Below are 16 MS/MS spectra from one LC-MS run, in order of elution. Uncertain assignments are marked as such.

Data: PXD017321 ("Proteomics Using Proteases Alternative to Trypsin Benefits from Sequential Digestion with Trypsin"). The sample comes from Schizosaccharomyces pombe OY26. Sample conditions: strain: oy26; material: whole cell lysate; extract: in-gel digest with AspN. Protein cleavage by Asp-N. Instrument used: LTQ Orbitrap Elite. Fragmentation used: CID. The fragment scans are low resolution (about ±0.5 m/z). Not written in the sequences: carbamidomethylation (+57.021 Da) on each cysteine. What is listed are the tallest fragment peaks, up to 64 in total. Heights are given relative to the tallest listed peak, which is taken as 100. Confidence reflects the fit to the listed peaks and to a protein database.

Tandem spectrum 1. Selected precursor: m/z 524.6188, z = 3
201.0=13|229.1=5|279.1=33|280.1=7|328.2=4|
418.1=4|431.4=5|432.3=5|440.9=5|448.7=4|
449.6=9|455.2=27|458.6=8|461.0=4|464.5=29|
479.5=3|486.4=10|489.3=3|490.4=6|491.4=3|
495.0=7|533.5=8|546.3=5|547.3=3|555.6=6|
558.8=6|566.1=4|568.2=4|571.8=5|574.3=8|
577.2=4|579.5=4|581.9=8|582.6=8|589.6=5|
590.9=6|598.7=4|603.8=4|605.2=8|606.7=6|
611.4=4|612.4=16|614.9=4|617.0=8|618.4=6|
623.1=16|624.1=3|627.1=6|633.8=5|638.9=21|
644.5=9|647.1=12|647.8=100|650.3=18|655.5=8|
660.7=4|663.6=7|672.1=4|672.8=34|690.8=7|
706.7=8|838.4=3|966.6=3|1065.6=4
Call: DIVKTGTHKELAPY
Chance of being right: 0.99
Modifications: none | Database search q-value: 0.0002
Peak annotations:
ion	m/z
a2	201.0
b2	229.1
y2	279.1
b3	328.2
b13+++	464.5
y13+++	486.4
y10++	558.8
y5-H2O	574.3
y11++	623.1
b12++	647.8
y12++	672.8

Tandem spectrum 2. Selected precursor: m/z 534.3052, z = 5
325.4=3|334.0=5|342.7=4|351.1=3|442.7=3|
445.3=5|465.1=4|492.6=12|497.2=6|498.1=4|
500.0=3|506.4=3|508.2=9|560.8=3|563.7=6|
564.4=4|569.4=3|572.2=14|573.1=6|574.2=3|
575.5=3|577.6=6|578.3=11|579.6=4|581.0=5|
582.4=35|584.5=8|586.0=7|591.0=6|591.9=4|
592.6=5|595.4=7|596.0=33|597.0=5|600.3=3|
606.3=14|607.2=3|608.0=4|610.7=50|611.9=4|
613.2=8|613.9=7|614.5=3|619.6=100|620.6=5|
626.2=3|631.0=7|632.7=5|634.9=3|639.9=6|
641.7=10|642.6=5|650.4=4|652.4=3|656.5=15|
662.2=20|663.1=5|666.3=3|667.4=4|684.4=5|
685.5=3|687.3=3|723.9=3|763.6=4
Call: DNIRNAQAAIRSSKQTLINKVKAQ
Chance of being right: 0.99
Modifications: none | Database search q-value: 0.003
Peak annotations:
ion	m/z
y4	445.3
y9++	508.2
y15+++ or y10++	572.2
y16+++	596.0
y17+++	619.6
y18+++	662.2
b6	684.4

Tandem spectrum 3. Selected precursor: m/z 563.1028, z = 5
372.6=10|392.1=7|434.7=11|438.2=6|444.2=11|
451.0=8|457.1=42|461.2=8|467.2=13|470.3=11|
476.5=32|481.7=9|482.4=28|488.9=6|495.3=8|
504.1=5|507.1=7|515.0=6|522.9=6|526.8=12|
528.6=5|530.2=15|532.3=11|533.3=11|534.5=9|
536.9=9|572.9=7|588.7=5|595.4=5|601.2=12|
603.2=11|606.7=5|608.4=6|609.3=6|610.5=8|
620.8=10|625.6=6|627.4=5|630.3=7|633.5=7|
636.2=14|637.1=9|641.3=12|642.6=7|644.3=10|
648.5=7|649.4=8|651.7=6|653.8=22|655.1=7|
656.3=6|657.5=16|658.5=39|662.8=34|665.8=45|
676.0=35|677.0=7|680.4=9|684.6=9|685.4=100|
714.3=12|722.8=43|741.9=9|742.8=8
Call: DRFLRKITIGENPTEKGFTRQTGF
Chance of being right: 0.90
Modifications: none | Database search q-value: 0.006
Peak annotations:
ion	m/z
y12+++ or y8++	457.1
b4	532.3
y5	608.4
b11++	665.8
b12++	722.8
y13++	741.9

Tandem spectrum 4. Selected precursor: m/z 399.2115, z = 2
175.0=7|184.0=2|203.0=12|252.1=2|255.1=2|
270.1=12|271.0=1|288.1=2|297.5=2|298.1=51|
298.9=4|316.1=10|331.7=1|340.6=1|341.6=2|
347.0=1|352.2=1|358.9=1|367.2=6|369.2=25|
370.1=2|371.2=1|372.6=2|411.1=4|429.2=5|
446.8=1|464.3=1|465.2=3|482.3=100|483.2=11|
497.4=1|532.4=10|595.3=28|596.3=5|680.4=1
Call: DSILNHV
Chance of being right: 0.99
Modifications: none | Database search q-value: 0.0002
Peak annotations:
ion	m/z
a2	175.0
b2	203.0
y2	255.1
b3-H2O or y5++	298.1
b3	316.1
y3	369.2
y3 iso1	370.1
b4-H2O	411.1
b4	429.2
y4-NH3	465.2
y4	482.3
y4 iso1	483.2
y5	595.3
y5 iso1	596.3

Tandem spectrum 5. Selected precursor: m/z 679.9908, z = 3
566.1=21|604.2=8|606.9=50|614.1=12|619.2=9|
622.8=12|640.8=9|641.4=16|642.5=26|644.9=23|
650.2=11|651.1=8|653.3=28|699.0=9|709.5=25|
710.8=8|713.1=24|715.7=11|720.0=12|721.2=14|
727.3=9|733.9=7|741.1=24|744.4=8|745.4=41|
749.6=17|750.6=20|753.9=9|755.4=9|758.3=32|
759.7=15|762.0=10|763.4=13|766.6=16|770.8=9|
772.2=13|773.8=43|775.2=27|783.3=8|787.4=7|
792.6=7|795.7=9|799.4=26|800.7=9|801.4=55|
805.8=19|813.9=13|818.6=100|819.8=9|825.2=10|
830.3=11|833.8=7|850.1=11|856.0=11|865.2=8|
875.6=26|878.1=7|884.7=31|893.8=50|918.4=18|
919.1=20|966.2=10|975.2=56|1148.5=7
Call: DSSISMLRPDERPDVSYA
Chance of being right: 0.99
Modifications: none | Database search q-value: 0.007
Peak annotations:
ion	m/z
y12++	709.5
b13-H2O++	733.9
b14++	800.7
y14++	818.6
b15++	850.1
b16-H2O++	884.7
b16++	893.8
y16++ or y8-H2O	918.4
b17++	975.2
y10	1148.5

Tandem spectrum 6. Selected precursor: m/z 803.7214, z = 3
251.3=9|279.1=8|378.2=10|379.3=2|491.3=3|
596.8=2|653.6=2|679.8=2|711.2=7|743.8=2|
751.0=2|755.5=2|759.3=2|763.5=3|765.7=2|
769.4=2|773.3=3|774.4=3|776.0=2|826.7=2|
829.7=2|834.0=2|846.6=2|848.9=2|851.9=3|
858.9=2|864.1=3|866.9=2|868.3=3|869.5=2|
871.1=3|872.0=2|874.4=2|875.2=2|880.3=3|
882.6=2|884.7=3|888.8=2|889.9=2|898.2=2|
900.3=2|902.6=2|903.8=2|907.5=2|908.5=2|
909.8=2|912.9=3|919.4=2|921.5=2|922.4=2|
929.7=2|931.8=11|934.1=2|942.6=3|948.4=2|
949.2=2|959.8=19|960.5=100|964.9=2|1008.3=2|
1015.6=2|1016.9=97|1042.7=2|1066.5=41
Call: DYVIGNEAEILSYGENHGIKST
Chance of being right: 0.90
Modifications: none | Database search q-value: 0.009
Peak annotations:
ion	m/z
a2	251.3
b2	279.1
b3	378.2
b3 iso1	379.3
b4	491.3
y20+++	711.2
b7-H2O	773.3
y16++	874.4
y17++	931.8
y9	942.6
y18++	959.8
y19++	1016.9

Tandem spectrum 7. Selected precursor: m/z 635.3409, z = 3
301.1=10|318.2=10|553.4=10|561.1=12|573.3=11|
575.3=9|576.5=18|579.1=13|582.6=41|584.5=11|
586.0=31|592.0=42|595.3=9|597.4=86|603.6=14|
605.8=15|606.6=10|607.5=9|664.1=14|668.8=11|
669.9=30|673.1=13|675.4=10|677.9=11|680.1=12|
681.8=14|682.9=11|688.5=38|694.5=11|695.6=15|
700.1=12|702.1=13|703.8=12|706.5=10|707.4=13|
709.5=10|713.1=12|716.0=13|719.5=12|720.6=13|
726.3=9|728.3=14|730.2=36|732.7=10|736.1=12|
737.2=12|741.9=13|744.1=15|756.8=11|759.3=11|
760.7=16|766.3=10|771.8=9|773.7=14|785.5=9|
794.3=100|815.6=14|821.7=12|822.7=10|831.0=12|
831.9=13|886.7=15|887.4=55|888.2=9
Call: DKETVDKAVKETIEWL
Chance of being right: 0.99
Modifications: none | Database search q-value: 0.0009
Peak annotations:
ion	m/z
y2	318.2
b5	573.3
b15+++	592.0
y15+++	597.4
b12++	673.1
b6	688.5
y12++	716.0
b14++	794.3
y14++	831.0
b8 or b15++	887.4

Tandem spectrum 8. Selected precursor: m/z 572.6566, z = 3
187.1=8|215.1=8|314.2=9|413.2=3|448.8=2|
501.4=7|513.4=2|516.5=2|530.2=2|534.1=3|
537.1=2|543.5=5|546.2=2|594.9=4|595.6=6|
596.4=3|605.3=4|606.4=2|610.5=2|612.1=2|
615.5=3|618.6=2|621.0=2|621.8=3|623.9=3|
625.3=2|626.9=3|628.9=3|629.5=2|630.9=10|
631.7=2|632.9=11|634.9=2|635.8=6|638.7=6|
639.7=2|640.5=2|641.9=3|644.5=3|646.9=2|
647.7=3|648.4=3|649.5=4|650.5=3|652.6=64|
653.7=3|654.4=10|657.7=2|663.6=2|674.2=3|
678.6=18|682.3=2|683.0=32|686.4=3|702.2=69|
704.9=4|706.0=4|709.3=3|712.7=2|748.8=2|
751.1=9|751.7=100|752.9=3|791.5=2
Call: DVVVGLPDGLYEKIAK
Chance of being right: 0.90
Modifications: none | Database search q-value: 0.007
Peak annotations:
ion	m/z
a2	187.1
b2	215.1
b3	314.2
b4	413.2
y11++	623.9
y12++	652.6
y13++	702.2
y14++	751.7

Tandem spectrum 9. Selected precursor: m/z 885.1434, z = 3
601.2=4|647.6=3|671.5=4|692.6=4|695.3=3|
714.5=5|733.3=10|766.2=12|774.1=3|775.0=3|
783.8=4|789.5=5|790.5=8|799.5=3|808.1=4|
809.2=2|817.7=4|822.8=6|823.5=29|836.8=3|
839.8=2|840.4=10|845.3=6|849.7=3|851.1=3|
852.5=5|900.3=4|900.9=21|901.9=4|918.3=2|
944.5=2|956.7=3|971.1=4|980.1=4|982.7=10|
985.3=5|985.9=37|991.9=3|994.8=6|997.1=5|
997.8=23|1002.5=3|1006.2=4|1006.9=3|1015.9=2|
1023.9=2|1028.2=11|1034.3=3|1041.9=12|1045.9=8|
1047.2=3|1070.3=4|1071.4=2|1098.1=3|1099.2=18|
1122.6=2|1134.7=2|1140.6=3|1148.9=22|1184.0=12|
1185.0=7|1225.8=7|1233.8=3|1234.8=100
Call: DLVKECAQLGRLPVVNFAAGGVATPA
Chance of being right: 0.90
Modifications: only the fixed ones | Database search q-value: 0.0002
Peak annotations:
ion	m/z
y9	714.5
b22+++	766.2
b24+++	823.5
b15++	840.4
b8	944.5
b19++	1041.9
b23++	1184.0

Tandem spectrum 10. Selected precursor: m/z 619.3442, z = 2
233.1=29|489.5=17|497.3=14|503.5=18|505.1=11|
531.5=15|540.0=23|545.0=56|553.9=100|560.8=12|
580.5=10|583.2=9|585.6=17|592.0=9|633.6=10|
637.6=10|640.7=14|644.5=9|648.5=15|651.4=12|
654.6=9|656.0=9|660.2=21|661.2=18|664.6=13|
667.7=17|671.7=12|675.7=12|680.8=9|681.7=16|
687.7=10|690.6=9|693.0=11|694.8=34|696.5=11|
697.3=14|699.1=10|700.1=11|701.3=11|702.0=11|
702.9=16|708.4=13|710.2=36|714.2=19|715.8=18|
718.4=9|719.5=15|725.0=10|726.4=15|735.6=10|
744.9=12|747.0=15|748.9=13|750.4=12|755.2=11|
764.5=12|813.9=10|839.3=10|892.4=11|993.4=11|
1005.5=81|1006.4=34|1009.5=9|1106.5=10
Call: DLGLLHENITL
Chance of being right: 0.99
Modifications: none | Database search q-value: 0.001
Peak annotations:
ion	m/z
y2	233.1
b10++	553.9
y6	726.4
y7	839.3
b8	892.4
b9	1005.5
b9 iso1	1006.4
y9	1009.5
b10	1106.5

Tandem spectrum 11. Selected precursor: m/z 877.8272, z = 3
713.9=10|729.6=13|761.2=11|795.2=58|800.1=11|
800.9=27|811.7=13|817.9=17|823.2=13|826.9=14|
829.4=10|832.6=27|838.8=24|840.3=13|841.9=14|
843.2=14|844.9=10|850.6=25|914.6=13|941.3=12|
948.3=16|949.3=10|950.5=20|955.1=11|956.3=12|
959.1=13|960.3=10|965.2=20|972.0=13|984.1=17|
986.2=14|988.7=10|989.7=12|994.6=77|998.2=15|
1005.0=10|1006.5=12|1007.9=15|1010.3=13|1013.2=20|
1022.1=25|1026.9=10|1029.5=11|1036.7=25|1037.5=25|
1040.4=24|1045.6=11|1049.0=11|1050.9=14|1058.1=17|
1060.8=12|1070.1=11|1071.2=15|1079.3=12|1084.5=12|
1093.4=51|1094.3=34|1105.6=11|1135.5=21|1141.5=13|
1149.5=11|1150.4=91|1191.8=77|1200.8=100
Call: [+42.0106]-MLALKLQKKYPELTNEEILTLT
Chance of being right: 0.90
Modifications: acetylation on the N-terminus | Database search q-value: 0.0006
Peak annotations:
ion	m/z
b13++	800.1
y14++	832.6
b14++	850.6
b16++	972.0
b17++	1036.7
b18++	1093.4

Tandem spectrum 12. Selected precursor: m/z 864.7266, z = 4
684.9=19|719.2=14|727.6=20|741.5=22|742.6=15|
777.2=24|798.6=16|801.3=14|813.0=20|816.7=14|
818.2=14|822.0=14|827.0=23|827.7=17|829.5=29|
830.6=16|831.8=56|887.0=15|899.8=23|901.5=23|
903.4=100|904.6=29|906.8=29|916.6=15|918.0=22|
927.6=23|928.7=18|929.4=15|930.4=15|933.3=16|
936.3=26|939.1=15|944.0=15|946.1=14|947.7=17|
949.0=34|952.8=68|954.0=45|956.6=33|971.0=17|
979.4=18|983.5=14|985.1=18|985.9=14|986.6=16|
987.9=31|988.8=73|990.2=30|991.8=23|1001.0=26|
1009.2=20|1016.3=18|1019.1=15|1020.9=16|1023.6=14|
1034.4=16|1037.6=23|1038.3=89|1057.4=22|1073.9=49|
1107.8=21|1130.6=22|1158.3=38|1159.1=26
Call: DVTGKAQEKAIGLAVAVGSGFIYQTTFKKEVIS
Chance of being right: 0.90
Modifications: none | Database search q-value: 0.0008
Peak annotations:
ion	m/z
b16++	777.2
b8	829.5
b8 iso1	830.6
y16++	903.4
y17++	952.8
y18++	987.9
y19++	1037.6
y22++	1158.3

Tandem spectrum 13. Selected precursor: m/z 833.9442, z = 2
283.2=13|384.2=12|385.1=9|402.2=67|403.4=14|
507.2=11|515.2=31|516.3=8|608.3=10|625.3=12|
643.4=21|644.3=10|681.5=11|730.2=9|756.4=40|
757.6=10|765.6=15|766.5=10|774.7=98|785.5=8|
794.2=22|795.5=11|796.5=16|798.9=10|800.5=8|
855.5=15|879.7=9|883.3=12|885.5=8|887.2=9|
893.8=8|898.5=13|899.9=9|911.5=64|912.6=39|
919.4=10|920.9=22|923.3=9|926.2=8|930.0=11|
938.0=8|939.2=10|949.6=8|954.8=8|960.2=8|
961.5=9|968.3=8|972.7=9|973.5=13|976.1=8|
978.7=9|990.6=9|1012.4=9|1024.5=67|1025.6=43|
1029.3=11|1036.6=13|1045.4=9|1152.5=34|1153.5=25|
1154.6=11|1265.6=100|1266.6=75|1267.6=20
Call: DDGPKWLVIQLPNAT
Chance of being right: 0.99
Modifications: none | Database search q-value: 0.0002
Peak annotations:
ion	m/z
y4-H2O	384.2
y4	402.2
y4 iso1	403.4
y5	515.2
y5 iso1	516.3
y6-H2O	625.3
y6	643.4
y6 iso1	644.3
y7	756.4
y7 iso1	757.6
b14++	774.7
y8	855.5
b8	911.5
b8 iso1	912.6
b9	1024.5
b9 iso1	1025.6
b10	1152.5
b10 iso1	1153.5
b11	1265.6
b11 iso1	1266.6

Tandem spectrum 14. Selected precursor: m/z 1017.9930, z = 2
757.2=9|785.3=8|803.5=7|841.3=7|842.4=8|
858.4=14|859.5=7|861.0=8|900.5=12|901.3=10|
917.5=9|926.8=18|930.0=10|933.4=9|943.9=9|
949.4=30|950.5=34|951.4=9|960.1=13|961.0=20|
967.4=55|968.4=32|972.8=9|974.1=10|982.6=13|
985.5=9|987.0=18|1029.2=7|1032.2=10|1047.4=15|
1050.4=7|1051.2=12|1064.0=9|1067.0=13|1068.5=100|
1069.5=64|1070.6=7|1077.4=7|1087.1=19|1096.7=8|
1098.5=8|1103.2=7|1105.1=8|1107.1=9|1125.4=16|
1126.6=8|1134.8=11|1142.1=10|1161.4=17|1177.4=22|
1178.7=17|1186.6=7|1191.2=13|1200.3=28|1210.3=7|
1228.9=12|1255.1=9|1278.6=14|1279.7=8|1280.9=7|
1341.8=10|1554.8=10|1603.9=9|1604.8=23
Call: DTTNPNNPIPIYNVNTTF
Chance of being right: 0.60
Peak annotations:
ion	m/z
b7	757.2
y7-NH3	841.3
y7	858.4
y7 iso1	859.5
b9-H2O	949.4
b9-NH3	950.5
b9-NH3 iso1	951.4
b9	967.4
b9 iso1	968.4
b10-NH3	1047.4
y9-H2O	1050.4
y9	1068.5
y9 iso1	1069.5
b11	1177.4
y11	1278.6
y11 iso1	1279.7
y14	1603.9

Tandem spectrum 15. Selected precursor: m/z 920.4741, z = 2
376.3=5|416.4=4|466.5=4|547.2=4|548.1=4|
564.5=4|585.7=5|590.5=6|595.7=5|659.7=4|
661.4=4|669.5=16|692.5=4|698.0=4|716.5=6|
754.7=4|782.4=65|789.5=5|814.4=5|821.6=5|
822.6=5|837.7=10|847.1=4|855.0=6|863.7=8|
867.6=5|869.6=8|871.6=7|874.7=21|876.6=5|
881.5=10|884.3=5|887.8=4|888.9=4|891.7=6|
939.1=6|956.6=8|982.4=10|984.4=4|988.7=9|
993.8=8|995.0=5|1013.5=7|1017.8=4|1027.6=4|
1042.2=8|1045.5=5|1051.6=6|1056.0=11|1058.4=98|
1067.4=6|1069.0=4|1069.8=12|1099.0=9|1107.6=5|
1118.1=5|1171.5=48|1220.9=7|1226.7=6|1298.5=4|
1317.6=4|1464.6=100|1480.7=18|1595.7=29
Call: DFIPPVLPPVEIYDPE
Chance of being right: 0.90
Modifications: none | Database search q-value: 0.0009
Peak annotations:
ion	m/z
b6	669.5
b7	782.4
y9	1058.4
y10	1171.5
b12	1317.6
y13	1464.6
b13	1480.7
b14	1595.7

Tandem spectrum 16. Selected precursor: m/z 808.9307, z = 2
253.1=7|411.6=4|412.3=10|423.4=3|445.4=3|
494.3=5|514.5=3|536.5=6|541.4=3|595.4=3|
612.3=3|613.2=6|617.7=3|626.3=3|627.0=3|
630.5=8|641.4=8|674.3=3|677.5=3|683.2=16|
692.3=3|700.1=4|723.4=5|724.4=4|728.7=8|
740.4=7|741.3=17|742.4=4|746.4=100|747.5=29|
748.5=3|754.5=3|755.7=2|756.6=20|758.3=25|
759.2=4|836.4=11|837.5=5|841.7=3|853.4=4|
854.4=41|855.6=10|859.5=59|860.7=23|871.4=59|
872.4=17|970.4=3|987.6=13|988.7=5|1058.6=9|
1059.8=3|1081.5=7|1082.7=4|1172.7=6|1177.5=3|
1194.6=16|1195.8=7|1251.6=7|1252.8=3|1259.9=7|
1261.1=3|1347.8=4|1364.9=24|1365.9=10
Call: DELSNAQLPLLGLFS
Chance of being right: 0.99
Modifications: none | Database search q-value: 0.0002
Peak annotations:
ion	m/z
y2	253.1
b6-H2O	612.3
b6-NH3	613.2
b7-NH3	741.3
b7-NH3 iso1	742.4
y7	746.4
y7 iso1	747.5
b7	758.3
b7 iso1	759.2
b8-H2O	853.4
b8-NH3	854.4
y8	859.5
y8 iso1	860.7
b8	871.4
b8 iso1	872.4
y9	987.6
y9 iso1	988.7
y10	1058.6
y10 iso1	1059.8
b10	1081.5
y11	1172.7
b11-NH3	1177.5
b11	1194.6
b11 iso1	1195.8
b12	1251.6
b13	1364.9
b13 iso1	1365.9